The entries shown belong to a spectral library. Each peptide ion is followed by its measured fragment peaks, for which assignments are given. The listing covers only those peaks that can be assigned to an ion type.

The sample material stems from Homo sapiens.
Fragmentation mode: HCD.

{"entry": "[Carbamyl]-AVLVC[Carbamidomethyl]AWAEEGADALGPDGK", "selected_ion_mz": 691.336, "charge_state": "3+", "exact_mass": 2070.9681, "mz_values": [129.066,159.092,185.164,187.072,204.134,213.160,244.093,416.214,455.225,473.236,586.321,657.353,772.378,843.428,900.446,1029.487,1158.510,1229.575], "intensity_values": [0.04,0.27,0.04,0.04,0.12,0.04,0.05,0.25,0.07,1.00,0.28,0.23,0.33,0.08,0.30,0.11,0.07,0.22], "label": ["int GA","imm W","int VL-CO","int EG","y2","int VL","int GAD","y4","y5-H2O","y5","y6","y7","y8","b7","y10","y11","y12","b11"]}
Estimated probability: 0.98

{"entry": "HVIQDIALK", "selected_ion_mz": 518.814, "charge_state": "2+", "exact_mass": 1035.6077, "mz_values": [110.072,129.103,130.087,147.113,209.140,237.135,244.093,260.198,331.235,332.208,357.177,428.216,444.319,593.306,706.391,777.429,800.490,899.565], "intensity_values": [0.65,0.41,0.28,0.33,1.00,0.79,0.10,0.19,0.23,0.27,0.21,0.14,0.30,0.40,0.12,0.18,0.46,0.13], "label": ["imm H","y1-H2O","y1-NH3","y1","a2","b2","int QD","y2","y3","b3-H2O","int IQD","int QDIA","y4","b5","b6","b7","y7","y8"]}
Estimated probability: 0.99